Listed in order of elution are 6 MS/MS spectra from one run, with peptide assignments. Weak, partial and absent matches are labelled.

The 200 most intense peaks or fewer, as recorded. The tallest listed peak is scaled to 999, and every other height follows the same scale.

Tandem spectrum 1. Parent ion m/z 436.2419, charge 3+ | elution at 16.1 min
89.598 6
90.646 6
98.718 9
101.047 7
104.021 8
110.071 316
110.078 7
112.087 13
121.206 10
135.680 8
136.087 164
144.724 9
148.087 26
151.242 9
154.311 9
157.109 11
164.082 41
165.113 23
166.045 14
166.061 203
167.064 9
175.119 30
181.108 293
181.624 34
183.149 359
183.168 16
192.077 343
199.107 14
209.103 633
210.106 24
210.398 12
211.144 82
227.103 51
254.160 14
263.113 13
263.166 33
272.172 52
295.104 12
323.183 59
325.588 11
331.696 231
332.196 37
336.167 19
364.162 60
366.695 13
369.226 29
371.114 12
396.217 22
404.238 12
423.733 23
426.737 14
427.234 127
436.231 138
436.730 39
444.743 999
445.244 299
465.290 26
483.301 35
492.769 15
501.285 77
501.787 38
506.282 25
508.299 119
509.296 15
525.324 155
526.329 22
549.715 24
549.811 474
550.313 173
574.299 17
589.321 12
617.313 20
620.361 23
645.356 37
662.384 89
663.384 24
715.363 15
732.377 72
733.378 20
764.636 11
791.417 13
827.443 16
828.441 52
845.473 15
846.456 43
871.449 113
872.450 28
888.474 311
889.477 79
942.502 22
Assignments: 444.74 = y(7) 2+; 209.10 = b(2); 549.81 = y(9) 2+; 183.15 = int PI-CO; 110.07 = immonium H; 888.47 = y(7); 445.24 = y(7) 2+ isotope; 181.11 = a(2); 331.70 = y(5) 2+; 550.31 = y(9) 2+ isotope; 525.32 = y(4); 508.30 = y(4)-NH3; 871.45 = y(7)-NH3; 662.38 = y(5); 211.14 = int PI; 889.48 = y(7) isotope; 501.29 = y(8) 2+; 364.16 = int PEH; 323.18 = y(5)-NH3 2+; 272.17 = y(2); 227.10 = int PE; 501.79 = y(8) 2+ isotope; 645.36 = y(5)-NH3; 332.20 = y(5) 2+ isotope; 263.17 = y(4) 2+; 175.12 = y(1); 872.45 = y(7)-NH3 isotope; 210.11 = b(2) isotope; 663.38 = y(5) isotope; 396.22 = y(6) 2+; 526.33 = y(4) isotope; 617.31 = int PEHPR; 574.30 = int PIPEH; 492.77 = y(8)-NH3 2+; 254.16 = y(2)-H2O; 199.11 = int PE-CO; 112.09 = immonium R-NH3; 157.11 = y(1)-H2O
Interpretation: AHPIPEHPRPR, probability 99%
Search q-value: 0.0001; Species: Arabidopsis thaliana; Neutral mass: 1305.704 Da

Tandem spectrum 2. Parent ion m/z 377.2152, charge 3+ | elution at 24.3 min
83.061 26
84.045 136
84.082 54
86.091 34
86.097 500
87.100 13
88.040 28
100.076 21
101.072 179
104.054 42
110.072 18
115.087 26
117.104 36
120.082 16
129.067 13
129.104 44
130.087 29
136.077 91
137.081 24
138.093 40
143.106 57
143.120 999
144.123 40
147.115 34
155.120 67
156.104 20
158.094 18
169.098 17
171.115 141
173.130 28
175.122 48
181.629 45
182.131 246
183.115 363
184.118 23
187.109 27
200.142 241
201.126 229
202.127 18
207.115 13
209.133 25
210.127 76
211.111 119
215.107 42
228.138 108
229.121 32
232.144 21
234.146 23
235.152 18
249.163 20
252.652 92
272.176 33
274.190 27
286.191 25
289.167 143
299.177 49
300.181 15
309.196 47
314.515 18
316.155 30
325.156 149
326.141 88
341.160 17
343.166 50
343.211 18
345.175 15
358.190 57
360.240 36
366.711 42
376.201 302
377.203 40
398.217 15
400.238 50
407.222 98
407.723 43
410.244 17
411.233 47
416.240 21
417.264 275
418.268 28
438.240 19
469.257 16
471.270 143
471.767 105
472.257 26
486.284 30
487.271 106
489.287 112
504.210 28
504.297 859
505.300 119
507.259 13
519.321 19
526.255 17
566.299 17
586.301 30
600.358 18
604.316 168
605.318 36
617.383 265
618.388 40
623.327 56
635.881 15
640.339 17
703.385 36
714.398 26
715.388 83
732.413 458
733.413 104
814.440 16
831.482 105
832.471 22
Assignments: 143.12 = a(2); 504.30 = y(5); 86.10 = immonium L/I; 732.41 = y(7); 183.12 = int IS-H2O; 417.26 = y(4); 617.38 = y(6); 200.14 = int VQ-CO; 201.13 = int IS; 101.07 = immonium Q; 471.27 = y(9)-H2O 2+; 171.12 = b(2); 84.05 = immonium Q-NH3; 505.30 = y(5) isotope; 228.14 = int VQ; 487.27 = y(5)-NH3; 831.48 = y(8); 733.41 = y(7) isotope; 252.65 = y(5) 2+; 715.39 = y(7)-NH3; 358.19 = int SGGR; 84.08 = immonium K-NH3; 400.24 = y(4)-NH3; 343.17 = int QVD; 299.18 = b(3); 309.20 = y(6) 2+; 129.10 = y(1)-H2O; 215.11 = int VD; 366.71 = y(7) 2+; 618.39 = y(6) isotope; 144.12 = a(2) isotope; 360.24 = y(3); 147.12 = y(1); 229.12 = int DI; 486.28 = y(5)-H2O; 316.16 = int DIS; 130.09 = y(1)-NH3; 88.04 = immonium D; 173.13 = int IS-CO; 418.27 = y(4) isotope; 187.11 = int VD-CO; 714.40 = y(7)-H2O; 209.13 = y(4) 2+; 286.19 = y(2)-NH3; 184.12 = int IS-H2O isotope; 416.24 = y(8) 2+; 600.36 = y(6)-NH3; 343.21 = y(3)-NH3; 300.18 = b(3) isotope; 87.10 = immonium L/I isotope
Interpretation: AVQVDISGGRK, probability 99%
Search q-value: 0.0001; Species: Arabidopsis thaliana; Neutral mass: 1128.624 Da

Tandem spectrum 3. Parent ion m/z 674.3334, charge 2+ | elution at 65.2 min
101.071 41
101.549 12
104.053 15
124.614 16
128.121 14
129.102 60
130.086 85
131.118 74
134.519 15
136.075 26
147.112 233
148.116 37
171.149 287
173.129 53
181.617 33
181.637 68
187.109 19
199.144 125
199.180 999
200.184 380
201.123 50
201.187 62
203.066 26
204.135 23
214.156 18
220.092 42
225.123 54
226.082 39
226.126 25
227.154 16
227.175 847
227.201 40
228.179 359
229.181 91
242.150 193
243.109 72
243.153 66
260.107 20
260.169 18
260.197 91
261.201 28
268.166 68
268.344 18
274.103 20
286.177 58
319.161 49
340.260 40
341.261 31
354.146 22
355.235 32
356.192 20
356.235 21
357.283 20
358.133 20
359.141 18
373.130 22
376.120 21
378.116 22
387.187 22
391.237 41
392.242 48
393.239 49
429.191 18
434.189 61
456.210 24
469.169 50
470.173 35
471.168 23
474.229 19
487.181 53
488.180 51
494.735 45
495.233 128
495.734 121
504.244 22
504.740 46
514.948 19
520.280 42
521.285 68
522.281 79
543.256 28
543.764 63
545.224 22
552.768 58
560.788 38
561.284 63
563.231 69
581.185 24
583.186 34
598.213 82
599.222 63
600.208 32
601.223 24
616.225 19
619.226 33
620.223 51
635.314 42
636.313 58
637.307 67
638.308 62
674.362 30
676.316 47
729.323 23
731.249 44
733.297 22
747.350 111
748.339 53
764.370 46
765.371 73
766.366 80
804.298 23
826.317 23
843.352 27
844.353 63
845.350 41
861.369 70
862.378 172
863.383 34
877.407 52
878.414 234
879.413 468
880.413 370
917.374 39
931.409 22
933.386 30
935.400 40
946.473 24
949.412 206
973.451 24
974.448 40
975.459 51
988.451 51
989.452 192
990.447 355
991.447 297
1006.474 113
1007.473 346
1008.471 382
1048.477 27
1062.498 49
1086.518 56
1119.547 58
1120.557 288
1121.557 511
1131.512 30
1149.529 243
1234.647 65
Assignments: 171.15 = a(2); 1149.53 = y(11); 147.11 = y(1); 949.41 = y(9); 862.38 = y(8); 199.14 = b(2); 747.35 = y(7); 130.09 = y(1)-NH3; 563.23 = y(5); 268.17 = b(3)-H2O; 434.19 = y(4); 129.10 = y(1)-H2O; 286.18 = b(3); 319.16 = y(3); 1062.50 = y(10); 676.32 = y(6); 148.12 = y(1) isotope; 863.38 = y(8) isotope; 1131.51 = y(11)-H2O; 204.14 = y(2); 545.22 = y(5)-H2O; 931.41 = y(9)-H2O; 187.11 = y(2)-NH3
Interpretation: VVSLSDAIEDDGK, probability 99%
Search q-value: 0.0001; Neutral mass: 1346.652 Da

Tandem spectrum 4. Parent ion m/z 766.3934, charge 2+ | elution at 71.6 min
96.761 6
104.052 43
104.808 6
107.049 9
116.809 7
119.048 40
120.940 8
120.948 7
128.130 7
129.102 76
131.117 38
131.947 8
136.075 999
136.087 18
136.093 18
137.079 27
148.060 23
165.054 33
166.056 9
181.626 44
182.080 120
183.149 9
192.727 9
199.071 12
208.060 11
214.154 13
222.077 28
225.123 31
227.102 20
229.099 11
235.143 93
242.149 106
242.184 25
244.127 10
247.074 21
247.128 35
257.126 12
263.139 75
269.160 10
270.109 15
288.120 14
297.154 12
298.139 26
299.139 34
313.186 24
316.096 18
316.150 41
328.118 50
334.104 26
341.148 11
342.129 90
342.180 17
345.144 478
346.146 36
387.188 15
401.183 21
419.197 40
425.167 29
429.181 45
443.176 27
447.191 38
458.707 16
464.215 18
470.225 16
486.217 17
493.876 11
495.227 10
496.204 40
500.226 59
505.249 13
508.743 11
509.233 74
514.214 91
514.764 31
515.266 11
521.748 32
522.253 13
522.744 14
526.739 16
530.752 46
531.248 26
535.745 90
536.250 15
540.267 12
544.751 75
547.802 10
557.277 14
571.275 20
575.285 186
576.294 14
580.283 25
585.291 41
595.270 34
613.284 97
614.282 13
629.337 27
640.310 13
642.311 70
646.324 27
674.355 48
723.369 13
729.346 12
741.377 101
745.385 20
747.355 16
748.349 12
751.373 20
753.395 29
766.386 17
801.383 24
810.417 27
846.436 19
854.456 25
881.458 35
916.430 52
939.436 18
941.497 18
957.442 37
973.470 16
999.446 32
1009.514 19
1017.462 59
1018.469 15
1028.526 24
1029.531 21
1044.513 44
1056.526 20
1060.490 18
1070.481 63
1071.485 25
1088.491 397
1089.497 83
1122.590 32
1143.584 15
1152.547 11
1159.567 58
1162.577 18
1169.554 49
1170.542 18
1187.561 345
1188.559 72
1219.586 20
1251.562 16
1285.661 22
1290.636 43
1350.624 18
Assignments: 136.08 = immonium Y; 242.15 = b(2); 104.05 = immonium M; 1290.64 = y(12); 247.13 = y(2); 1122.59 = b(11); 225.12 = b(2)-NH3; 137.08 = immonium Y isotope; 313.19 = b(3); 148.06 = y(1); 1285.66 = b(12); 751.37 = y(6); 1009.51 = b(10); 1162.58 = y(10); 640.31 = int PADKPM; 214.15 = a(2); 505.25 = int PMIY; 297.15 = int AGPA; 257.13 = int QAG
Interpretation: IQAGPADKPMIYVE, probability 70%; or none of these, probability 30%
Neutral mass: 1530.772 Da

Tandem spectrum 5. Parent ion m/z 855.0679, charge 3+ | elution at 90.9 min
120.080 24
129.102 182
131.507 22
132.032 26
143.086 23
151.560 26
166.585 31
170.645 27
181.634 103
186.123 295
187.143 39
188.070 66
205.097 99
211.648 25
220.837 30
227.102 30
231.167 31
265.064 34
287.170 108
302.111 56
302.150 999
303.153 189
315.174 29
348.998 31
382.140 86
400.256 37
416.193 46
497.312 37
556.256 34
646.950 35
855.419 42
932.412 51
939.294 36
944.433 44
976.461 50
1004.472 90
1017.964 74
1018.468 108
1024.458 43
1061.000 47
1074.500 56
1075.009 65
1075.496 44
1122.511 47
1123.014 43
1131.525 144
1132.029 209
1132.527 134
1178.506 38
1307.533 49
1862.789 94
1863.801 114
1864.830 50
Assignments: 302.15 = y(2); 186.12 = int GK; 1132.03 = b(20) 2+ isotope; 303.15 = y(2) isotope; 1131.53 = b(20) 2+; 1132.53 = b(20) 2+ 2nd isotope; 287.17 = int TGK; 1018.47 = b(18) 2+ isotope; 205.10 = y(1); 1017.96 = b(18) 2+; 1075.01 = b(19) 2+ isotope; 1074.50 = b(19) 2+; 1122.51 = b(20)-H2O 2+; 416.19 = y(3); 944.43 = b(17) 2+; 1123.01 = b(20)-H2O 2+ isotope; 187.14 = a(2); 400.26 = b(4); 497.31 = b(5); 227.10 = int PE; 120.08 = immonium F
Interpretation: ITGKPESEIESDTDRDNFLNPW, probability 90%
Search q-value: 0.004; Neutral mass: 2562.182 Da

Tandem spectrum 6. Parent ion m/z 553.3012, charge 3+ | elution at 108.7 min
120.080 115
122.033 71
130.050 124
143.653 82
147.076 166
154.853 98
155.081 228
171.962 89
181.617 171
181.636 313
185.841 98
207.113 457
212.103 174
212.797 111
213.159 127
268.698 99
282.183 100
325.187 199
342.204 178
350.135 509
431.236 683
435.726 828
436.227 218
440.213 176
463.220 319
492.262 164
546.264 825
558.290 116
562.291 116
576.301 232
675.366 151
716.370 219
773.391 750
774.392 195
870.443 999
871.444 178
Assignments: 870.44 = y(9); 435.73 = y(9) 2+; 546.26 = y(5); 773.39 = y(8); 431.24 = y(4); 350.14 = b(3); 207.11 = a(2); 463.22 = b(4); 576.30 = b(5); 155.08 = int PG; 716.37 = y(7); 436.23 = y(9) 2+ isotope; 325.19 = int LPGG; 774.39 = y(8) isotope; 871.44 = y(9) isotope; 342.20 = int DLI; 440.21 = int PGGLN(deam); 212.10 = int PGG; 492.26 = y(10) 2+; 675.37 = b(6); 213.16 = int IV; 558.29 = b(5)-H2O; 120.08 = immonium F
Interpretation: SFDLIVLPGGLN(deam)GAQR, probability 99%
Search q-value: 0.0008; Neutral mass: 1656.882 Da

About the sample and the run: Species: Arabidopsis thaliana. Sample details: genotype: DCS1 overexpression (YFP tag); treatment: immunoprecipitation bait DCS1 (YFP tag). Proteolytic enzyme: trypsin. Instrument used: Orbitrap Fusion. Fragmentation used: HCD.